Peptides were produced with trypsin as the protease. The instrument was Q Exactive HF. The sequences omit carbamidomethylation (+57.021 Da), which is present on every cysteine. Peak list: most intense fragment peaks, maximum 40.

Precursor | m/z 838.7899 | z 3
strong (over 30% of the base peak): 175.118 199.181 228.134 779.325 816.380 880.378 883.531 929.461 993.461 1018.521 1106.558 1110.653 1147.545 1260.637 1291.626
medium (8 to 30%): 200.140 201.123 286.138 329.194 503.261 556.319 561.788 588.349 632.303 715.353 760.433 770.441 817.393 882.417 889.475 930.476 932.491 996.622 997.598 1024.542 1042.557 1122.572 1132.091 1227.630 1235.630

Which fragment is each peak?
175.12,y1
329.19,y3
503.26,y5
632.30,y6
779.33,y7
880.38,y8
993.46,y9
1106.56,y10
1291.63,y12
200.14,b2
556.32,b5
770.44,b7
883.53,b8
996.62,b9
1110.65,b10
1042.56,y10-CH4SO
1227.63,y12-CH4SO
228.13,internal IN

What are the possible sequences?
AKQIDTILINIGQLLTM[+15.9949]ESSGPR (high)

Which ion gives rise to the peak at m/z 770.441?
For m/z 770.441, the assignment is b7: the first 7 residues (AKQIDTI), charge 1+.

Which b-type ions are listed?
b2, b5, b7, b8, b9 and b10.

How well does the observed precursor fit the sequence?
Compared with the calculated m/z (838.7914), the error amounts to -1.8 ppm.